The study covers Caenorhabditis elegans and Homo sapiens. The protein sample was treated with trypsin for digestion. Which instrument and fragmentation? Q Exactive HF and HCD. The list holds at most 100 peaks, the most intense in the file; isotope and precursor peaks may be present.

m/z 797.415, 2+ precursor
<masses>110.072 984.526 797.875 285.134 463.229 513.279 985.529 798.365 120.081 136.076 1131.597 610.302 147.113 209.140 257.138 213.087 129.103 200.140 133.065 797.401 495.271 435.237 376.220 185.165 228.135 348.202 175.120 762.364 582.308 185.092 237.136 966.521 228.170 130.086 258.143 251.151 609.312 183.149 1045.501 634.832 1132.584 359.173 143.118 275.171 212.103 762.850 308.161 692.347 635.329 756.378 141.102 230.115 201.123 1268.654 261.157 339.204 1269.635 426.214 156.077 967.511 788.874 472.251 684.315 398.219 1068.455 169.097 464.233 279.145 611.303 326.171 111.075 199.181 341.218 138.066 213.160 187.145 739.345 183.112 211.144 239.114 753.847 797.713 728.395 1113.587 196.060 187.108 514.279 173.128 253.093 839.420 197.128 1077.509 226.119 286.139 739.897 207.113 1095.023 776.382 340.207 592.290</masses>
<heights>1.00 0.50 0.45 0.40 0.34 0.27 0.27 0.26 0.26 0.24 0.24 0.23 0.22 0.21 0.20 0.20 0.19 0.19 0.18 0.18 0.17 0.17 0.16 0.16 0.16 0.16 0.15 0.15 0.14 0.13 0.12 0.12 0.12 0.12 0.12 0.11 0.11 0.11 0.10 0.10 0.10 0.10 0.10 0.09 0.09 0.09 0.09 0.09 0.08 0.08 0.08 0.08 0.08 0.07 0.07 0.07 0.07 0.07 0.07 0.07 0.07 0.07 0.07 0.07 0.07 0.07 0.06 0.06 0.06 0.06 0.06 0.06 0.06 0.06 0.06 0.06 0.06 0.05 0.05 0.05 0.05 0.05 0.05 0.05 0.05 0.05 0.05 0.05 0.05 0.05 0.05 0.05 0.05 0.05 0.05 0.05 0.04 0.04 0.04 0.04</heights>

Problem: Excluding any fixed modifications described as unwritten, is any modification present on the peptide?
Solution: Negative.

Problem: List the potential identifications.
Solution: DPIHFPNFIHTQK
Posterior probability: 99%
Competing matches: n/a

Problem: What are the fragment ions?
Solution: 147.113 (y1); 275.171 (y2); 376.220 (y3); 513.279 (y4); 984.526 (y8); 1131.597 (y9); 1268.654 (y10); 634.832 (y10++); 739.897 (y12++); 213.087 (b2); 326.171 (b3); 463.229 (b4); 610.302 (b5); 129.103 (y1-H2O); 130.086 (y1-NH3); 495.271 (y4-H2O); 435.237 (y7-H2O++); 966.521 (y8-H2O); 967.511 (y8-NH3); 1113.587 (y9-H2O); 308.161 (b3-H2O); 592.290 (b5-H2O); 185.092 (a2); 582.308 (a5); 183.149 (internal PI-CO); 211.144 (internal PI); 212.103 (internal PN); 230.115 (internal TQ); 239.114 (internal HT); 251.151 (internal IH); 257.138 (internal HF-CO); 285.134 (internal HF); 348.202 (internal PIH); 359.173 (internal FPN); 398.219 (internal IHF); 609.312 (internal PNFIH); 110.072 (immonium H); 120.081 (immonium F); 111.075 (immonium H 13C); 286.139 (internal HF 13C); 464.233 (b4 13C); 514.279 (y4 13C); 611.303 (b5 13C); 635.329 (y10++ 13C); 985.529 (y8 13C)

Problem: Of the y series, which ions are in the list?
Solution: y1, y2, y3, y4, y8, y9, y10 and y12.

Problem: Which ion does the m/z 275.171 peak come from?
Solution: At m/z 275.171: y2, corresponding to the last 2 residues (QK), charge 1+.

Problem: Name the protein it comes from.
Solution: Peroxisomal catalase 1 (ctl-2, Q27487, Caenorhabditis elegans), residues 153 to 165.

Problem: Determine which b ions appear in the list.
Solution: b2, b3, b4 and b5.